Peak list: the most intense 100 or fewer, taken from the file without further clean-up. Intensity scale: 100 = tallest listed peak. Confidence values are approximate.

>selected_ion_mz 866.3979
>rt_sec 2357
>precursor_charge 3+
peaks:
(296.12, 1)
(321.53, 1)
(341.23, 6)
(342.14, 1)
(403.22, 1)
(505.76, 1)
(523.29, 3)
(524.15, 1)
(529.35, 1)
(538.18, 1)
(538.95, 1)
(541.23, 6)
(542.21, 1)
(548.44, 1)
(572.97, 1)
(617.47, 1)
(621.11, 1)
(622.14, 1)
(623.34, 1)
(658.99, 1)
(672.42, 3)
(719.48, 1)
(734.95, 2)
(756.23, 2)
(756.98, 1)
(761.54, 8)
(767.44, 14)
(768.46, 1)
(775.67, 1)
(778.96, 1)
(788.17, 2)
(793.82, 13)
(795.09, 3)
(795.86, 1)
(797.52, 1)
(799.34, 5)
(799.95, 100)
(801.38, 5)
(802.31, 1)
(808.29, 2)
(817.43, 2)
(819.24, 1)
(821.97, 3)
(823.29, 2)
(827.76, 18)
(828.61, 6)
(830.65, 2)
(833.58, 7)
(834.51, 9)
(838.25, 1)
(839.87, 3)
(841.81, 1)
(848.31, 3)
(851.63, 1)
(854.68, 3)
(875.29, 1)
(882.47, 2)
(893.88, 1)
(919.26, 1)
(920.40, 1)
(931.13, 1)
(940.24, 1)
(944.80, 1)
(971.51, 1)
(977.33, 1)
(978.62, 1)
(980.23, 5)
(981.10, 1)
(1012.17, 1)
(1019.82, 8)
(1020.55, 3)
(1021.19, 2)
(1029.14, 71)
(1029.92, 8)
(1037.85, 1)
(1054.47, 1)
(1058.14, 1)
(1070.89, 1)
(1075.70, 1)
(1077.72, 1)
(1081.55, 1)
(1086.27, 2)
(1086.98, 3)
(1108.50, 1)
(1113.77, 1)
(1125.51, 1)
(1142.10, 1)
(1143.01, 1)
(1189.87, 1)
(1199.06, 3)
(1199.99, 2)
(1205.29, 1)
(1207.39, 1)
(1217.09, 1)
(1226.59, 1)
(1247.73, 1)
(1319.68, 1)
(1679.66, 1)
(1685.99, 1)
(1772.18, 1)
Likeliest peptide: LSPQDPPLAS[Phospho]PATS[Phospho]PLTSEKGSEK, 30% or LSPQDPPLAS[Phospho]PATSPLTSEKGS[Phospho]EK, 20% or LSPQDPPLAS[Phospho]PATSPLTS[Phospho]EKGSEK, 10% or LSPQDPPLASPATS[Phospho]PLTSEKGS[Phospho]EK, 5% or something unlisted, 35%
Assignments (best match):
* 799.95 = y22^3
* 1029.14 = y19^2
* 767.44 = y21^3
* 793.82 = y22-H2O^3
* 1019.82 = y19-H2O^2
* 541.23 = b5
* 801.38 = b15-H2O^2
* 1199.06 = y22^2
* 1086.98 = y20^2
* 523.29 = b5-H2O
* 672.42 = y12^2
* 839.87 = y15^2
* 756.23 = y14^2
* 542.21 = b5 iso1
* 524.15 = b5-H2O iso1

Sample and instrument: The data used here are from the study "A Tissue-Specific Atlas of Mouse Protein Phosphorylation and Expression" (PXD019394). The origin of the sample is Mus musculus. The proteins underwent trypsin digestion. The instrument in this experiment was LTQ Orbitrap; ions were fragmented by CID. Low-resolution MS/MS; allow 0.5 m/z on fragment masses.